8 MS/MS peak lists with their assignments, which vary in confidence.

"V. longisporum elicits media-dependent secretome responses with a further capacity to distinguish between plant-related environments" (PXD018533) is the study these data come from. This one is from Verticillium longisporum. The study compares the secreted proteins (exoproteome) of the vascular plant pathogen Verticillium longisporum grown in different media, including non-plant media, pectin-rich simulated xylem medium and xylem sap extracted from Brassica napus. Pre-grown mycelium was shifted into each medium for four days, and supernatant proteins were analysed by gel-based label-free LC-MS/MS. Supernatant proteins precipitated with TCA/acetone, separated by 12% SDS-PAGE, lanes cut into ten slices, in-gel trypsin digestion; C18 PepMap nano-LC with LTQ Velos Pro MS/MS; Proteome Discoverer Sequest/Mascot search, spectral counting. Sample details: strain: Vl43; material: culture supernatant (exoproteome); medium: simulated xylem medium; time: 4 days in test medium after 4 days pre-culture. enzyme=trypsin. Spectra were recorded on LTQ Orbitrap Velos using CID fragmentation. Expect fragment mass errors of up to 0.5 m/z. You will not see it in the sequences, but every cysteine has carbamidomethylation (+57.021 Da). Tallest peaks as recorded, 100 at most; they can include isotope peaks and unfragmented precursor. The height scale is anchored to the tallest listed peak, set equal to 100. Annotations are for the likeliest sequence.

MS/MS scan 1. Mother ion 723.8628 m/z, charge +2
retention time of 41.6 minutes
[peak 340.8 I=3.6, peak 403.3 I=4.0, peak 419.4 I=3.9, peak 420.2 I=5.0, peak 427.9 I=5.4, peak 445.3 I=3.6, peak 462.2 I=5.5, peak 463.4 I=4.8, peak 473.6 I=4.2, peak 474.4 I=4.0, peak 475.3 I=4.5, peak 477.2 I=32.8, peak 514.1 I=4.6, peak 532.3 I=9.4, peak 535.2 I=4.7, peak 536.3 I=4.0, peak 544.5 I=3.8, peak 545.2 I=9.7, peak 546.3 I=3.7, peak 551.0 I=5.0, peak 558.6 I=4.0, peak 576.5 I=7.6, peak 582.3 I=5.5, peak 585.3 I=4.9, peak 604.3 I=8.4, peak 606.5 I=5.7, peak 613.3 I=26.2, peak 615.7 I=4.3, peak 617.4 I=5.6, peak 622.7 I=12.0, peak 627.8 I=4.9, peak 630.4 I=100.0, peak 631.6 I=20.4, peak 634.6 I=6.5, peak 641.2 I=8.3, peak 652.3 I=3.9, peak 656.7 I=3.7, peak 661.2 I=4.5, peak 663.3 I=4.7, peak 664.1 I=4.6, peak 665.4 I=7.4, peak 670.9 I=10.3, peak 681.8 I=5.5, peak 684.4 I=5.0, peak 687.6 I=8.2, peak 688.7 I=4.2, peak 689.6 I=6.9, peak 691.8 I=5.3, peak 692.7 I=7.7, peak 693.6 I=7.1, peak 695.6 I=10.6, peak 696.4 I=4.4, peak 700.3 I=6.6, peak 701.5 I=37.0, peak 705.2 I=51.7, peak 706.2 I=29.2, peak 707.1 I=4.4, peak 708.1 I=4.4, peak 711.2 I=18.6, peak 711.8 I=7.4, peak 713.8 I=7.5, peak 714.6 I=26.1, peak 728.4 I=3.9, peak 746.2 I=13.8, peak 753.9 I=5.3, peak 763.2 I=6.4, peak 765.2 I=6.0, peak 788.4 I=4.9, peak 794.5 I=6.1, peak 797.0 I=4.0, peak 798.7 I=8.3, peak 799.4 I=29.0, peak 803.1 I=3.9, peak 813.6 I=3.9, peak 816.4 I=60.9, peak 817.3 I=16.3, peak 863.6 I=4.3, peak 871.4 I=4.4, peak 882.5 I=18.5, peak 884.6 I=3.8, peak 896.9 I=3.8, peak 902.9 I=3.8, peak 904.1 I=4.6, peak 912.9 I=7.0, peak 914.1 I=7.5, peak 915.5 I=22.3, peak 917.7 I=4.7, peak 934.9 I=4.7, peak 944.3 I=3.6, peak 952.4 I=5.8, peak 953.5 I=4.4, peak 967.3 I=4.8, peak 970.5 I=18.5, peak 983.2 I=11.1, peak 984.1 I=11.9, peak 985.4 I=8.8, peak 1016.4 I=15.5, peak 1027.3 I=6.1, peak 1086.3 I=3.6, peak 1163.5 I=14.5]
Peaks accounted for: 403.3 = a4+ | 462.2 = y4+ | 532.3 = b5+ | 613.3 = b6-H2O+ or y6-NH3+ | 630.4 = y6+ | 701.5 = y7+ | 728.4 = b7-H2O+ | 746.2 = b7+ | 799.4 = b8-H2O+ or y8-NH3+ | 816.4 = y8+ | 915.5 = y9+ | 985.4 = b10+ | 1016.4 = y10+ | 1163.5 = y11+
Proposed peptide: AIVFTVDAPAN[+0.9840]GDR [probable]
PTMs: deamidation on N11
Theoretical neutral mass: 1445.7151 Da
Error: -2.8 ppm
Neutral mass: 1445.711 Da
Order taken from the database: A1-V3, P9-A10, N11-R14

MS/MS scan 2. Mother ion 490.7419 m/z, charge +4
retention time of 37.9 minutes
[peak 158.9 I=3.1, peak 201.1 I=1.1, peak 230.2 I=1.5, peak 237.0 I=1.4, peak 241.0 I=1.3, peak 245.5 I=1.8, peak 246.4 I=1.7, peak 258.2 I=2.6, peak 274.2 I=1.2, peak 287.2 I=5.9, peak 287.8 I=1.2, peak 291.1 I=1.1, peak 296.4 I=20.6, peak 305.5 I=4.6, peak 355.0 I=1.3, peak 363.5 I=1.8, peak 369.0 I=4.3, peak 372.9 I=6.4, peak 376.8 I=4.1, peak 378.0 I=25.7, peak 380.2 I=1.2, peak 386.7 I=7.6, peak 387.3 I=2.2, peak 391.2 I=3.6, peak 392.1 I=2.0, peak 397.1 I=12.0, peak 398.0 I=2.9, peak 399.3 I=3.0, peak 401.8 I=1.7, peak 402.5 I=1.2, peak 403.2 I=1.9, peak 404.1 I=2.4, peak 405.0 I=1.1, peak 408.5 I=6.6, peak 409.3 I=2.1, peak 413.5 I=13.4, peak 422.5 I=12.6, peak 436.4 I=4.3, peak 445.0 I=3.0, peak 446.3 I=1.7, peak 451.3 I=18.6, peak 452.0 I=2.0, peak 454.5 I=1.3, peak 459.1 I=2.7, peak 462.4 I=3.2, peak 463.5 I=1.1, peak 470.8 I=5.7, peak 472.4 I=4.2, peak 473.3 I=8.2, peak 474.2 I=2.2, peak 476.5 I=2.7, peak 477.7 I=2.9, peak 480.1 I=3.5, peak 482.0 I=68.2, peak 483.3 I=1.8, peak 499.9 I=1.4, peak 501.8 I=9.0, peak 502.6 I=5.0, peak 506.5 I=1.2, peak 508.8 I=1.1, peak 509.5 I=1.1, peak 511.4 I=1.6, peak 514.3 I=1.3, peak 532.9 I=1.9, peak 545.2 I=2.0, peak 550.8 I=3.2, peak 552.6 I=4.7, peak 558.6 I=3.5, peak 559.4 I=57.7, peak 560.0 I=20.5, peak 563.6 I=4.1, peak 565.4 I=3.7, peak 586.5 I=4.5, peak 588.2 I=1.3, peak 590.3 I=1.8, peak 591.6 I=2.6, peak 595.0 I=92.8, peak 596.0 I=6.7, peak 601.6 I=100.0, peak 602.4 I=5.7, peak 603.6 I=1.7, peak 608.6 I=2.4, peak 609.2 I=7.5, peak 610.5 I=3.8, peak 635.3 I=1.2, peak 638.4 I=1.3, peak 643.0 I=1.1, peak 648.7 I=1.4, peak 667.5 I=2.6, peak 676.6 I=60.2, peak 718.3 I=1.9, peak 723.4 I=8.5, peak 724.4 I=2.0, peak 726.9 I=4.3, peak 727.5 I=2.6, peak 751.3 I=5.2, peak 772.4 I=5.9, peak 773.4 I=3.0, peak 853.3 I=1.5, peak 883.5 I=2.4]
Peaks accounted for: 296.4 = b6-H2O++ | 378.0 = b7-H2O++ | 397.1 = y9+++ | 422.5 = b8++ | 451.3 = y10+++ | 501.8 = y7++ | 559.4 = y8++ | 595.0 = y9++ | 601.6 = y14+++ | 609.2 = b6+ | 676.6 = y10++ | 726.9 = y11++ | 751.3 = y5+ | 772.4 = b7+ | 773.4 = b7+ isotope
Proposed peptide: GTLHVTYAN[+0.9840]NHWYNIR [likely] / GTLHVTYANN[+0.9840]HWYNIR [unlikely]
Neutral mass: 1958.938 Da

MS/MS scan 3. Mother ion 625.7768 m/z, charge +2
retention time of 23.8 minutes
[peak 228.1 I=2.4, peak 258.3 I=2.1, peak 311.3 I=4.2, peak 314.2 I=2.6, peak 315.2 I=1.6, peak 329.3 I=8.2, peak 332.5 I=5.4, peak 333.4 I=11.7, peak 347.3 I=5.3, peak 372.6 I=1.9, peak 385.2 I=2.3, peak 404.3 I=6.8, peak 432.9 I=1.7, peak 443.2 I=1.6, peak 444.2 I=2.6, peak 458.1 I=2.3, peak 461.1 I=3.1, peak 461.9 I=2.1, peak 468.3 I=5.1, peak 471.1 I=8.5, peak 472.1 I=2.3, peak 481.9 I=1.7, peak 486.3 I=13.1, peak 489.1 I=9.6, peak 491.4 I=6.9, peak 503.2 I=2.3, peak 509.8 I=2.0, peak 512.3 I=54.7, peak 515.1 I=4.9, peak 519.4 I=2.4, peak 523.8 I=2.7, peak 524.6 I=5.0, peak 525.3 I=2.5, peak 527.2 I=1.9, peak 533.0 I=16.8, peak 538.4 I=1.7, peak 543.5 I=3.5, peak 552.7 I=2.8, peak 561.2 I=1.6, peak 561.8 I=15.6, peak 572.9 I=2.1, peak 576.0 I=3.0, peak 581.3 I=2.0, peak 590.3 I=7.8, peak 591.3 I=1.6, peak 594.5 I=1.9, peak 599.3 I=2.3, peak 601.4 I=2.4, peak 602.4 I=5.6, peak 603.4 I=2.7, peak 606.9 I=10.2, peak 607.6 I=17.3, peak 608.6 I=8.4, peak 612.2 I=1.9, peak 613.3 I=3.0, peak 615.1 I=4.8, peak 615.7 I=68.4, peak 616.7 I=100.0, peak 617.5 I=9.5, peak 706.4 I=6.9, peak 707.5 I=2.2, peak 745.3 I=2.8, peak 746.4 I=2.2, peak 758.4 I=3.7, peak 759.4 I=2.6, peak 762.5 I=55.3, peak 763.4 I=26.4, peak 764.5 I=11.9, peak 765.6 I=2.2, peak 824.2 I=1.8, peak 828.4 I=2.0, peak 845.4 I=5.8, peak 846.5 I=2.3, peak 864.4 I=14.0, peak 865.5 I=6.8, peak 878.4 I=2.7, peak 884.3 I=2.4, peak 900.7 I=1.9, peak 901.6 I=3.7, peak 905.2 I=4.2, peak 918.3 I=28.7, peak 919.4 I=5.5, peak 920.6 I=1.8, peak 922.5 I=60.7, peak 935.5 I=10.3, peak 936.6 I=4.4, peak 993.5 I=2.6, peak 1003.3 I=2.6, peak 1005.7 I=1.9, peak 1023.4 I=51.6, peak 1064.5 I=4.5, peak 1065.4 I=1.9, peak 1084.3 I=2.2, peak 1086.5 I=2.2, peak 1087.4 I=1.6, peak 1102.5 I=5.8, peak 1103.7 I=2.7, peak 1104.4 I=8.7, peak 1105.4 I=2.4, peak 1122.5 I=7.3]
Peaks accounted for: 228.1 = b3+ | 258.3 = y2+ | 311.3 = b4-H2O+ | 329.3 = b4+ | 444.2 = y4+ | 471.1 = b5-H2O+ | 472.1 = b5-H2O+ isotope | 489.1 = b5+ | 512.3 = y9++ | 561.8 = y10++ | 615.7 = y6+ | 616.7 = p-H2O++ | 745.3 = y7-NH3+ | 762.5 = y7+ | 763.4 = y7+ isotope | 918.3 = b9-H2O+ | 922.5 = y8+ | 993.5 = b10+ | 1023.4 = y9+ | 1086.5 = b11-H2O+ | 1104.4 = b11+ | 1122.5 = y10+
Proposed peptide: AGVTCFNGEGQ[-17.0265]K [possible] / AGVTCFN[-17.0265]GEGQK [unlikely]
Neutral mass: 1249.539 Da

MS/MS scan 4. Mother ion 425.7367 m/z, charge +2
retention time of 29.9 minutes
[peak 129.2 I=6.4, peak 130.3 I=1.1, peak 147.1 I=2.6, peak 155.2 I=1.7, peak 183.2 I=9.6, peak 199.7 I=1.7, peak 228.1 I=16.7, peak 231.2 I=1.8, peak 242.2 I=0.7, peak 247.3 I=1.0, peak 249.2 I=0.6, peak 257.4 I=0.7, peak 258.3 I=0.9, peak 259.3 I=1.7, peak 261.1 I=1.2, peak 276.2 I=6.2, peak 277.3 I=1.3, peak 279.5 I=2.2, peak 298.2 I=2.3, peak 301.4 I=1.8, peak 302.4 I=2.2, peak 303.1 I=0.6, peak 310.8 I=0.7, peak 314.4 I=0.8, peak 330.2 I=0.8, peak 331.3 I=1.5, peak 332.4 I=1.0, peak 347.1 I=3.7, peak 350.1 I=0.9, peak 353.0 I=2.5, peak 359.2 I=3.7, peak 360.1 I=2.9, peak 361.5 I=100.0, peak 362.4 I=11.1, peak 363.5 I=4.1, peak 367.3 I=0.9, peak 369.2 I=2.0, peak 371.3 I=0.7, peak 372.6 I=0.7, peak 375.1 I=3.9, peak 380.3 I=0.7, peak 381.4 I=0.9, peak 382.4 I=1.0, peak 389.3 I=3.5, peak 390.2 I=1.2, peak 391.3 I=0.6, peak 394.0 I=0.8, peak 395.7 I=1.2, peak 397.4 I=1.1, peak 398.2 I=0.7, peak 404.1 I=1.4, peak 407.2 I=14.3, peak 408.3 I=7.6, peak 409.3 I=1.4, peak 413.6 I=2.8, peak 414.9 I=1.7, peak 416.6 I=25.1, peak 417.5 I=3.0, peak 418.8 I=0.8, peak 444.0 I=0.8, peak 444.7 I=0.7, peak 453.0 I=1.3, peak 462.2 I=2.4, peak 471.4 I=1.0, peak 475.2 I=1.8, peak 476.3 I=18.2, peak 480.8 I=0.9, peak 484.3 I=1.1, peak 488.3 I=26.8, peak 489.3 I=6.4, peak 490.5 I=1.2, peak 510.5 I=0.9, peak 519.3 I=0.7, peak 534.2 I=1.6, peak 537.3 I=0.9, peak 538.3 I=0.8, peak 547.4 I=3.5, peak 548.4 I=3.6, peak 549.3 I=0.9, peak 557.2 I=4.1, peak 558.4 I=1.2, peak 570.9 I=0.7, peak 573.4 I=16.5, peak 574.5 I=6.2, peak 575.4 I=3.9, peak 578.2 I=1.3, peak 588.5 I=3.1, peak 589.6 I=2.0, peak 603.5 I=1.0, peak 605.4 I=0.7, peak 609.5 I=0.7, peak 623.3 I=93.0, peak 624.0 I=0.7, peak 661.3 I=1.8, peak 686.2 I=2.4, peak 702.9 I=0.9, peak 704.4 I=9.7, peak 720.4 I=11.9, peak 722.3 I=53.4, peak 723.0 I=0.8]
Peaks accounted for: 147.1 = y1+ | 228.1 = b3+ | 276.2 = y2+ | 361.5 = y6++ | 375.1 = b4+ | 389.3 = y3+ | 390.2 = y3+ isotope | 416.6 = p-H2O++ | 462.2 = b5+ | 476.3 = y4+ | 557.2 = b6-H2O+ | 558.4 = b6-H2O+ isotope | 623.3 = y5+ | 704.4 = b7+ | 722.3 = y6+
Proposed peptide: GAVFSIQ[+0.9840]K [confident]
PTMs: deamidation on Q7
Theoretical neutral mass: 849.4596 Da
Error: -0.9 ppm
Neutral mass: 849.459 Da
Order taken from the database: G1-A2

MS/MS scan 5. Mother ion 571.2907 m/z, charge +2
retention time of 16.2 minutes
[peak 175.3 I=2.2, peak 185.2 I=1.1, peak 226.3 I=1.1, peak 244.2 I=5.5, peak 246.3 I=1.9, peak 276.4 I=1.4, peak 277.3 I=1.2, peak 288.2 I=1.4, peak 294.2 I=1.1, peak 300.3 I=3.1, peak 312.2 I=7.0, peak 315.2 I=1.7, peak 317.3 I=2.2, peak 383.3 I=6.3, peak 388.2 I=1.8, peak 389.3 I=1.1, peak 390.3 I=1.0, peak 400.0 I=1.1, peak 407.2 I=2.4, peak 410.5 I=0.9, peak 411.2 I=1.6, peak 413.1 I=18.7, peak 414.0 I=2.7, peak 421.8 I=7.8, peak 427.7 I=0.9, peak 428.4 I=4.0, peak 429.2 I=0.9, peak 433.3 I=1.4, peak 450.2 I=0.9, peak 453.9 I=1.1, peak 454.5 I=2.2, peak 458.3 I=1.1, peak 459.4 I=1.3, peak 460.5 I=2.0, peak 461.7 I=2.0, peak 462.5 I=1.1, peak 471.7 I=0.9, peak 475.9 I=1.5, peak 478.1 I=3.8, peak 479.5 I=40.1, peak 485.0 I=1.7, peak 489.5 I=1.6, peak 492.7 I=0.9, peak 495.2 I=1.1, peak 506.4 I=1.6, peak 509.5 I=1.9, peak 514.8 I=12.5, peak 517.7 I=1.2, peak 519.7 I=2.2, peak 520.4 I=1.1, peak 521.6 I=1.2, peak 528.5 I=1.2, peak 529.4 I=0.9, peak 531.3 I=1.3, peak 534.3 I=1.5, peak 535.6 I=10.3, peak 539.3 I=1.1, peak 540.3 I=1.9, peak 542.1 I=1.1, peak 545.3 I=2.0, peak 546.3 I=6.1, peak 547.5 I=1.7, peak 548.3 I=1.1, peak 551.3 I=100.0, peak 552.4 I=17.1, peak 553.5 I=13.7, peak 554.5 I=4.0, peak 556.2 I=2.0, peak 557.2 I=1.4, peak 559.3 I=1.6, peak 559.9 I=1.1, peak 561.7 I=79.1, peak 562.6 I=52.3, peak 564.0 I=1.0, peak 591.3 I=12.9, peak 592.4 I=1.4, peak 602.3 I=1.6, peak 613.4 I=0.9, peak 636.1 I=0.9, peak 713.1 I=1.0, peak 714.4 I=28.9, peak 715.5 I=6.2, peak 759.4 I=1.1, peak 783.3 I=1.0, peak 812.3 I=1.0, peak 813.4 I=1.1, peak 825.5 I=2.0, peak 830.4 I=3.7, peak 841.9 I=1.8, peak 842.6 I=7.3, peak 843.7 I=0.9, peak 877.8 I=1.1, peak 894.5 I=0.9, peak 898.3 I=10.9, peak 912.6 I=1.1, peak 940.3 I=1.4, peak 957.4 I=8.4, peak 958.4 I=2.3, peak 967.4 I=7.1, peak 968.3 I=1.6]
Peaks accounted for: 175.3 = y1+ | 300.3 = b3+ | 312.2 = y2+ | 383.3 = y3+ | 421.8 = y7++ | 479.5 = y8++ | 514.8 = y9++ | 551.3 = y5+ | 552.4 = y5+ isotope | 591.3 = b5+ | 592.4 = b5+ isotope | 714.4 = y6+ | 715.5 = y6+ isotope | 830.4 = b8+ | 842.6 = y7+ | 843.7 = y7+ isotope | 957.4 = y8+ | 958.4 = y8+ isotope | 967.4 = b9+ | 968.3 = b9+ isotope
Proposed peptide: LAN[+0.9840]QYPAAHR [confident]
PTMs: deamidation on N3
Theoretical neutral mass: 1140.5676 Da
Error: -0.7 ppm
Neutral mass: 1140.567 Da
Order taken from the database: P6-A7

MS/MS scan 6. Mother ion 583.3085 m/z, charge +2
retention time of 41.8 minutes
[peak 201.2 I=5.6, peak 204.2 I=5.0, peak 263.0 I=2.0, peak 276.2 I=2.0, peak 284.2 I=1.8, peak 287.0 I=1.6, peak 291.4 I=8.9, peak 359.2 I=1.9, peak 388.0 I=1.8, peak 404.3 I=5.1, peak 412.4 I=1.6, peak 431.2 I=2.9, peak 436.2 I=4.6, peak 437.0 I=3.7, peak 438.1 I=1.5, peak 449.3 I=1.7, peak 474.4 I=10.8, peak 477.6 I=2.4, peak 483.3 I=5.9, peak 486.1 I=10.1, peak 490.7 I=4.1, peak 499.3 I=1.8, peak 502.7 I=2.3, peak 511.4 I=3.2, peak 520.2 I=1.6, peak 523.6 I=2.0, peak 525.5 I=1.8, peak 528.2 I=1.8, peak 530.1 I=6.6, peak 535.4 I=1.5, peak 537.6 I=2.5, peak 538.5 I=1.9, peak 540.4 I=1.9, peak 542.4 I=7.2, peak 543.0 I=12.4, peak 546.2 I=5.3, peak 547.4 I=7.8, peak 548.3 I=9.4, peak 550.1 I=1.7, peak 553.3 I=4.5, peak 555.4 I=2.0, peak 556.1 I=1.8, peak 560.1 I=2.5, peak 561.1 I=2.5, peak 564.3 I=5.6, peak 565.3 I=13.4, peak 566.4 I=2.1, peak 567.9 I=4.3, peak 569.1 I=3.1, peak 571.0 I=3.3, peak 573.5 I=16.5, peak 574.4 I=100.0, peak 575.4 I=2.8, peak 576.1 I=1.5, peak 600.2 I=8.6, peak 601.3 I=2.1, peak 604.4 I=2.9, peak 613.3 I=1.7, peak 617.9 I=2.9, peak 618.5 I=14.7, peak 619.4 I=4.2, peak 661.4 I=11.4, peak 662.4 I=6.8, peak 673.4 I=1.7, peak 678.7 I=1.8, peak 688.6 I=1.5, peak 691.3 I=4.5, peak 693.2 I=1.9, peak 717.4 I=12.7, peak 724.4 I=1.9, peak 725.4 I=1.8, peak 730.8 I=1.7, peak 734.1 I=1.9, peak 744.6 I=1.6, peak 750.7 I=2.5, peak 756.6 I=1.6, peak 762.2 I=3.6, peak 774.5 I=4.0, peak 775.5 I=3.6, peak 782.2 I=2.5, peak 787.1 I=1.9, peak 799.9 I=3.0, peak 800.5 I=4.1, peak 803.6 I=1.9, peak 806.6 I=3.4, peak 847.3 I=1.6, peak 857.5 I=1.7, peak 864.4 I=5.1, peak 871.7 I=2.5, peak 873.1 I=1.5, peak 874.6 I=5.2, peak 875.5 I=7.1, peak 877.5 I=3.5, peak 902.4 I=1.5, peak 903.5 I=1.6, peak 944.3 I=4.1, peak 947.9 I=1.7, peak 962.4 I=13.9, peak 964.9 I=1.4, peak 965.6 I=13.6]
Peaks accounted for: 201.2 = b2+ | 204.2 = y2+ | 291.4 = y3+ | 404.3 = y4+ | 431.2 = b4-H2O+ | 474.4 = y9-H2O++ | 547.4 = y5+ | 548.3 = b5+ | 574.4 = p-H2O++ | 618.5 = y6+ | 717.4 = y7+ | 864.4 = y8+ | 875.5 = b8+ | 962.4 = b9+ | 965.6 = y9+
Proposed peptide: AETFVAE[+14.0157]ISGK [probable]
PTMs: methylation on E7
Theoretical neutral mass: 1164.6027 Da
Error: -0.2 ppm
Neutral mass: 1164.602 Da
Order taken from the database: A1-E2, G10-K11

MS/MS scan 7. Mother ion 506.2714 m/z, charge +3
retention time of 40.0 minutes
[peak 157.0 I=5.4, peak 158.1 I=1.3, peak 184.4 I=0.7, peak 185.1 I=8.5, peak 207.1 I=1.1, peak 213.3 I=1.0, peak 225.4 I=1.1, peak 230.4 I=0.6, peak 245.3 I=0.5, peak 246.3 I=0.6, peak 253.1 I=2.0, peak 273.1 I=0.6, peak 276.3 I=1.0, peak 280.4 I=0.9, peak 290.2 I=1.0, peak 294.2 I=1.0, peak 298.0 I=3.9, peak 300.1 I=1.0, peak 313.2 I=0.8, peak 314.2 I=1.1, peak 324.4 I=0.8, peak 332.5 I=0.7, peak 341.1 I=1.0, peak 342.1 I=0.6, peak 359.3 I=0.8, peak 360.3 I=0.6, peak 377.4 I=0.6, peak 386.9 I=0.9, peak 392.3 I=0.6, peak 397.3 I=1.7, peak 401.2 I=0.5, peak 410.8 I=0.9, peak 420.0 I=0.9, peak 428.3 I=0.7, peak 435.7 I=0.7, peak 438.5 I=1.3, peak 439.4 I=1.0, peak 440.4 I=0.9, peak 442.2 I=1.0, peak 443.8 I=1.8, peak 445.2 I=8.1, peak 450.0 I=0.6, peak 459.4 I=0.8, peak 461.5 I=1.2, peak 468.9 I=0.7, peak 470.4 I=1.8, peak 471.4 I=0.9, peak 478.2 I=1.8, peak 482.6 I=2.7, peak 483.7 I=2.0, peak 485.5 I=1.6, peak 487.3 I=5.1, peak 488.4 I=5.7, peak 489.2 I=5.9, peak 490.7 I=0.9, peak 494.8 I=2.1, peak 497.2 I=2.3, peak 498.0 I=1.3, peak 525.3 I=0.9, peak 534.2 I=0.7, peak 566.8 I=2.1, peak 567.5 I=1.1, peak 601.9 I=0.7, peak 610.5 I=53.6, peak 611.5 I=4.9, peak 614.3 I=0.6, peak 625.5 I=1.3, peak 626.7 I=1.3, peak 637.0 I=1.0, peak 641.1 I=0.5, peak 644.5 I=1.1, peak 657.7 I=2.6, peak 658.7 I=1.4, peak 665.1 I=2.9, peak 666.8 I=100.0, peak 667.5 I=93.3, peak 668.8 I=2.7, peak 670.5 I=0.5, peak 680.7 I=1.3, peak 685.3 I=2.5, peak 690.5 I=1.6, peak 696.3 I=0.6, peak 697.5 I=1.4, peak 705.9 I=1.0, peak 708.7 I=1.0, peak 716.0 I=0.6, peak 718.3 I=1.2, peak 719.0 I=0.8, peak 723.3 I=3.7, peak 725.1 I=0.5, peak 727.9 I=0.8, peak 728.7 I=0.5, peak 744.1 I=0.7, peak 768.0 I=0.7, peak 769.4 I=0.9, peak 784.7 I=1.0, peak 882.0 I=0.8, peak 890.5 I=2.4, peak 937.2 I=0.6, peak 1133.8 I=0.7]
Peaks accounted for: 157.0 = a2+ | 185.1 = b2+ | 445.2 = y12+++ | 482.6 = y13+++ | 566.8 = y10++ | 610.5 = y11++ | 657.7 = y12-H2O++ | 666.8 = y12++ | 723.3 = y13++ | 890.5 = y8+
Proposed peptide: ALISEIYDSGAIHK [probable]
PTMs: none
Theoretical neutral mass: 1515.7933 Da
Error: -0.6 ppm
Neutral mass: 1515.792 Da
Order taken from the database: E5-I6, Y7-K14

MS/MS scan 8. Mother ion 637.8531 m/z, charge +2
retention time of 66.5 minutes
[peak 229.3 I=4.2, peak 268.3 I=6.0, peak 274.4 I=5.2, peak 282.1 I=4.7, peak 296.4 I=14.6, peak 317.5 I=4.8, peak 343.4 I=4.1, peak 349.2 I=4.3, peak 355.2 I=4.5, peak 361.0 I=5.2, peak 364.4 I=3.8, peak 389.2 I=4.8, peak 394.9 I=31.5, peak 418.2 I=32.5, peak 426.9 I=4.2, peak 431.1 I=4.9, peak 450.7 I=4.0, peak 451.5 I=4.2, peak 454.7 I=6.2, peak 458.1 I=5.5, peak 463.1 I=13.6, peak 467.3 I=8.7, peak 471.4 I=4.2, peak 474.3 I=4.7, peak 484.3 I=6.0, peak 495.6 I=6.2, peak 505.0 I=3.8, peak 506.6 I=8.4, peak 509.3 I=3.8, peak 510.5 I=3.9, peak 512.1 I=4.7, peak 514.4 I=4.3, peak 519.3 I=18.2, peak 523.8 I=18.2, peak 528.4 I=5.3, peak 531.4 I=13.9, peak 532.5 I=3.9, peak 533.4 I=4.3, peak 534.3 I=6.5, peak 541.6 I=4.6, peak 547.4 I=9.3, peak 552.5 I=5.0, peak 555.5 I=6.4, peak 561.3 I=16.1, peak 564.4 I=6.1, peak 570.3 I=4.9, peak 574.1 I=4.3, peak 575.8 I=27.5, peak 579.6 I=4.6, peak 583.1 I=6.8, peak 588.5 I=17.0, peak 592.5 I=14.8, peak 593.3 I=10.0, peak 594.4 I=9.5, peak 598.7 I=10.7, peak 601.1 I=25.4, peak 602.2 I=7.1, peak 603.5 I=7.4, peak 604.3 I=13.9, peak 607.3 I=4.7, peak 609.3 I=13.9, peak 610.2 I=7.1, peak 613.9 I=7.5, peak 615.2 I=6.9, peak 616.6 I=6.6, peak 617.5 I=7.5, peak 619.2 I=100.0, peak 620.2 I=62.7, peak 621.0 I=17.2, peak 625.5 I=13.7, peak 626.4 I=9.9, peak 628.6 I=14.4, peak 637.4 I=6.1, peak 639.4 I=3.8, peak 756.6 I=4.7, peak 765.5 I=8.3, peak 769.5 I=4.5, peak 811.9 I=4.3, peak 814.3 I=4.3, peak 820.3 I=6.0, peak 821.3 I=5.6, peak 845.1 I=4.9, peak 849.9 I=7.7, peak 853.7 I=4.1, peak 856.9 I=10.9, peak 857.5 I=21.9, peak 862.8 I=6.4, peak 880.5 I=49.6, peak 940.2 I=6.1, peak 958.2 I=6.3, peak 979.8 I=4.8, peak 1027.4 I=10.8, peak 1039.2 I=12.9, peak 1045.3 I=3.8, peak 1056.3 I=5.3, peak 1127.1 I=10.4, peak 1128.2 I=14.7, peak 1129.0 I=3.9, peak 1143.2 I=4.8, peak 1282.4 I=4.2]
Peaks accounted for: 268.3 = a3+ | 296.4 = b3+ | 418.2 = y4+ | 519.3 = y5+ | 756.6 = b7+ | 765.5 = y7+ | 857.5 = b8+ | 880.5 = y8+
Proposed peptide: [+27.9949]-GPLVDFVTTVAK [likely]
Neutral mass: 1273.692 Da